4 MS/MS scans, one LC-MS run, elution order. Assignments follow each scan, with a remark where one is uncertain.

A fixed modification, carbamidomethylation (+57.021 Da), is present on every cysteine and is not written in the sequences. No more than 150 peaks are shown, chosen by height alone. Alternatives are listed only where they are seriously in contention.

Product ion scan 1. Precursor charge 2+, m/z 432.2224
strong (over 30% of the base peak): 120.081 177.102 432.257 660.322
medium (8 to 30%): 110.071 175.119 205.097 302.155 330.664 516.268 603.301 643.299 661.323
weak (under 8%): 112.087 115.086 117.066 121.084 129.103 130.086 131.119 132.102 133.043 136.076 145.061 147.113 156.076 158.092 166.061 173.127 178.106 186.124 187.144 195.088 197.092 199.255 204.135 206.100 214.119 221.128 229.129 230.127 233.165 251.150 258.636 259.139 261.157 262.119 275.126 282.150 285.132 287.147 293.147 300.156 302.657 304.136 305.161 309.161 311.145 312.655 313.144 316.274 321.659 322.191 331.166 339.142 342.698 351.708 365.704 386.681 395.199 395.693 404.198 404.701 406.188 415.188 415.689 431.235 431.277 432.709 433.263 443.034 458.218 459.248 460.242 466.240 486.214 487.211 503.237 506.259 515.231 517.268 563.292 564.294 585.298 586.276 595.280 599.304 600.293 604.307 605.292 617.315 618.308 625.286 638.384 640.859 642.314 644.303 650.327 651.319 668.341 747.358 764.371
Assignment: VNSPGSFR
Est. probability: 0.85
Also possible: none
Formula: C37H58N12O12
Cleavages seen: 6 of 7
Peak identities: 175.119 y1; 322.191 y2; 466.240 y4; 563.292 y5; 282.150 y5²⁺; 650.327 y6; 764.371 y7; 214.119 b2; 158.092 y1-NH3; 305.161 y2-NH3; 197.092 b2-NH3; 186.124 a2; 112.087 R-NH3 immonium; 120.081 F immonium; 121.084 F immonium M+1; 564.294 y5 M+1

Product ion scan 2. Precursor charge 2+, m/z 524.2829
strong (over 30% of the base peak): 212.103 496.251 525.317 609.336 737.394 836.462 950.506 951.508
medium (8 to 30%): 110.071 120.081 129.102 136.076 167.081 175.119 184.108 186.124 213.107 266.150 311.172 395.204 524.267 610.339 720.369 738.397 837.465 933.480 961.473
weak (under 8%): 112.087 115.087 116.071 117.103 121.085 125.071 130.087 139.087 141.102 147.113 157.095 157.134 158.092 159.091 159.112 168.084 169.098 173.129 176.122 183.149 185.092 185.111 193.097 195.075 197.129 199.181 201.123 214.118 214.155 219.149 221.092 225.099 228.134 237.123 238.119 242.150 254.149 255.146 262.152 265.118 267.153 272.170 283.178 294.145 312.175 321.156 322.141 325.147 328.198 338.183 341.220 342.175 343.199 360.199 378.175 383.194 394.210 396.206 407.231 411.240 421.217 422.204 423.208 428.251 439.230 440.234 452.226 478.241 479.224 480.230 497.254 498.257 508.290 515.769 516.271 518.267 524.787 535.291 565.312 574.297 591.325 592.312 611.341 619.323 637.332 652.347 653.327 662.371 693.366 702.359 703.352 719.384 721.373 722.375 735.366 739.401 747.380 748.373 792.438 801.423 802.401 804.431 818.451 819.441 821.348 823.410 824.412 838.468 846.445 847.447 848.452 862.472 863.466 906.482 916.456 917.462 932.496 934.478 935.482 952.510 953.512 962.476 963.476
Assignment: PNVQLTGYR
Est. probability: 0.99
Also possible: none
Formula: C46H74N14O14
Cleavages seen: 8 of 8
Peak identities: 175.119 y1; 338.183 y2; 395.204 y3; 496.251 y4; 609.336 y5; 737.394 y6; 836.462 y7; 950.506 y8; 212.103 b2; 311.172 b3; 439.230 b4; 158.092 y1-NH3; 321.156 y2-NH3; 378.175 y3-NH3; 478.241 y4-H2O; 479.224 y4-NH3; 591.325 y5-H2O; 592.312 y5-NH3; 719.384 y6-H2O; 720.369 y6-NH3; 360.199 y6-H2O²⁺; 818.451 y7-H2O; 819.441 y7-NH3; 932.496 y8-H2O; 933.480 y8-NH3; 195.075 b2-NH3; 294.145 b3-NH3; 421.217 b4-H2O; 422.204 b4-NH3; 535.291 b5-NH3; 184.108 a2; 283.178 a3; 515.769 p-NH3²⁺; 186.124 internal-NV-CO; 193.097 internal-GY-CO; 214.118 internal-NV; 214.155 internal-QL-CO; 221.092 internal-GY; 228.134 internal-VQ; 242.150 internal-QL; 322.141 internal-TGY; 341.220 internal-VQL; 342.175 internal-NVQ; 343.199 internal-QLT; 112.087 R-NH3 immonium; 136.076 Y immonium; 176.122 y1 M+1; 185.111 a2 M+1; 213.107 b2 M+1; 312.175 b3 M+1; 396.206 y3 M+1; 423.208 b4-NH3 M+1; 440.234 b4 M+1; 480.230 y4-NH3 M+1; 497.254 y4 M+1; 498.257 y4 M+2; 516.271 p-NH3²⁺ M+1; 610.339 y5 M+1; 611.341 y5 M+2; 721.373 y6-NH3 M+1; 722.375 y6-NH3 M+2; 738.397 y6 M+1; 739.401 y6 M+2; 837.465 y7 M+1; 838.468 y7 M+2; 934.478 y8-NH3 M+1; 935.482 y8-NH3 M+2; 951.508 y8 M+1; 952.510 y8 M+2; 953.512 y8 M+3

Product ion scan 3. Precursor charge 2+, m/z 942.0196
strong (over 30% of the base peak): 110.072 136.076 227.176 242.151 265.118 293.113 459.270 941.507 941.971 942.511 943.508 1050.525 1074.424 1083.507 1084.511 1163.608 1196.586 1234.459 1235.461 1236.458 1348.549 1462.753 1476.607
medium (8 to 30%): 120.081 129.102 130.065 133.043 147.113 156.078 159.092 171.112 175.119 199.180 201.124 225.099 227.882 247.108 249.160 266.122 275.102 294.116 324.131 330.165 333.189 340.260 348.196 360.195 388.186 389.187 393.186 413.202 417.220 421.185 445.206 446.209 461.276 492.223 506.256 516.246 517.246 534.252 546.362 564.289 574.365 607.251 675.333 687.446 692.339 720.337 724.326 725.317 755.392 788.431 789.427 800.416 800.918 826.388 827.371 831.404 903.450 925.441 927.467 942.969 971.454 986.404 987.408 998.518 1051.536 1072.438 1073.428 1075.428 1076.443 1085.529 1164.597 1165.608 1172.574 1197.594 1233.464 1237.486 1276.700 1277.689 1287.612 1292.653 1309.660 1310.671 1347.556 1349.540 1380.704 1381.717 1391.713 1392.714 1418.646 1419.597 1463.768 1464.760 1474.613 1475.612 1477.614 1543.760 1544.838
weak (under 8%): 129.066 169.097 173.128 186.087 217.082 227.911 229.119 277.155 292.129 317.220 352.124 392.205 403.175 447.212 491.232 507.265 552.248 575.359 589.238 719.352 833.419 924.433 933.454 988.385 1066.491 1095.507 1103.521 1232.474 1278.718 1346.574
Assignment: LLIYAILPD(-18.01)GEVVGDSAR
Est. probability: 0.15
Also possible: LLIYAILPDGEVVGD(-18.01)SAR, probability 0.15; LLIYAILPDGE(-18.01)VVGDSAR, probability 0.05
These differ only in where the modification sits.
Peak identities for the leading candidate: 175.119 y1; 333.189 y3; 1083.507 y11; 1196.586 y12; 1309.660 y13; 1380.704 y14; 1543.760 y15; 227.176 b2; 340.260 b3; 574.365 b5; 687.446 b6; 1066.491 y11-NH3; 1292.653 y13-NH3; 199.180 a2; 546.362 a5; 461.276 internal-LIYA; 136.076 Y immonium; 1084.511 y11 M+1; 1197.594 y12 M+1; 1310.671 y13 M+1; 1381.717 y14 M+1

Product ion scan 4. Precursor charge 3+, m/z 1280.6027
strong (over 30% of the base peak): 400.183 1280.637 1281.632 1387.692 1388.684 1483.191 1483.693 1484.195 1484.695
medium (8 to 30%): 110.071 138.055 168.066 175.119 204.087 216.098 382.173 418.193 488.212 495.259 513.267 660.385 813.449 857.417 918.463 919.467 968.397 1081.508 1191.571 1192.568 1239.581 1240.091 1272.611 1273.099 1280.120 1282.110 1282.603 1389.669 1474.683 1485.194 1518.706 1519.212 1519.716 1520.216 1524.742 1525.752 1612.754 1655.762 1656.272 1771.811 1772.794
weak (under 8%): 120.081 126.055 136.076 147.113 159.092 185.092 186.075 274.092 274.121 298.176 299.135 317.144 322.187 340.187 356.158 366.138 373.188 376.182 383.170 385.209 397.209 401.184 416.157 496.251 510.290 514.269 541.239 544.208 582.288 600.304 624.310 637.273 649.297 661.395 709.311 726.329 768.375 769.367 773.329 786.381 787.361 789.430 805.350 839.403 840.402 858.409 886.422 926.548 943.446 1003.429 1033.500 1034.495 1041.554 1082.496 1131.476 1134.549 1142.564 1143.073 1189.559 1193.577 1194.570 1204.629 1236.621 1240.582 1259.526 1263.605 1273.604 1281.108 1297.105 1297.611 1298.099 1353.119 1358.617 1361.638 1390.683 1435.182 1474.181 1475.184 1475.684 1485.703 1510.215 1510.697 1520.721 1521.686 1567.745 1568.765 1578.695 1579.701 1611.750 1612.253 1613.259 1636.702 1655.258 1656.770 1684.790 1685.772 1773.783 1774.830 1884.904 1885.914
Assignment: SQTTISWAPFQDTSEYIISCHPVGTDEEPLQFR
Est. probability: 0.99
Also possible: none
Formula: C170H251N43O57S
Cleavages seen: 22 of 32
Peak identities: 175.119 y1; 322.187 y2; 660.385 y5; 789.430 y6; 918.463 y7; 1033.500 y8; 1134.549 y9; 1191.571 y10; 1387.692 y12; 1524.742 y13; 1684.790 y14; 1771.811 y15; 886.422 y15²⁺; 1884.904 y16; 1239.581 y21²⁺; 1297.105 y22²⁺; 1483.191 y25²⁺; 1518.706 y26²⁺; 1611.750 y27²⁺; 1655.258 y28²⁺; 216.098 b2; 317.144 b3; 418.193 b4; 1272.611 y11-H2O; 1474.181 y25-H2O²⁺; 1474.683 y25-NH3²⁺; 299.135 b3-H2O; 400.183 b4-H2O; 513.267 b5-H2O; 600.304 b6-H2O; 786.381 b7-H2O; 787.361 b7-NH3; 857.417 b8-H2O; 858.409 b8-NH3; 274.121 internal-SW; 340.187 internal-EPL; 373.188 internal-PFQ; 488.212 internal-PFQD; 110.071 H immonium; 120.081 F immonium; 136.076 Y immonium; 159.092 W immonium; 401.184 b4-H2O M+1; 514.269 b5-H2O M+1; 661.395 y5 M+1; 919.467 y7 M+1; 1034.495 y8 M+1; 1192.568 y10 M+1; 1193.577 y10 M+2; 1194.570 y10 M+3; 1240.091 y21²⁺ M+1; 1240.582 y21²⁺ M+2; 1273.604 y11-H2O M+1; 1297.611 y22²⁺ M+1; 1388.684 y12 M+1; 1475.184 y25-NH3²⁺ M+1; 1475.684 y25-NH3²⁺ M+2; 1483.693 y25²⁺ M+1; 1484.195 y25²⁺ M+2; 1484.695 y25²⁺ M+3; 1519.212 y26²⁺ M+1; 1519.716 y26²⁺ M+2; 1520.216 y26²⁺ M+3; 1525.752 y13 M+1; 1612.253 y27²⁺ M+1; 1612.754 y27²⁺ M+2; 1613.259 y27²⁺ M+3; 1655.762 y28²⁺ M+1; 1656.272 y28²⁺ M+2; 1656.770 y28²⁺ M+3; 1885.914 y16 M+1

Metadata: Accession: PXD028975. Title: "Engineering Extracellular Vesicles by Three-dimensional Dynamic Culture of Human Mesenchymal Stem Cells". The material is from Homo sapiens. Recorded for this sample: strain: primary bone marrow mesenchymal stem cells; material: extracellular vesicles from conditioned medium; treatment: 3D dynamic aggregate culture; medium: alpha-MEM with 10% EV-depleted fetal bovine serum; extract: PEG precipitation, S-trap digest, high pH reversed-phase fractionation. Proteins were subjected to digestion with trypsin. Tandem mass spectra were obtained on Q Exactive HF.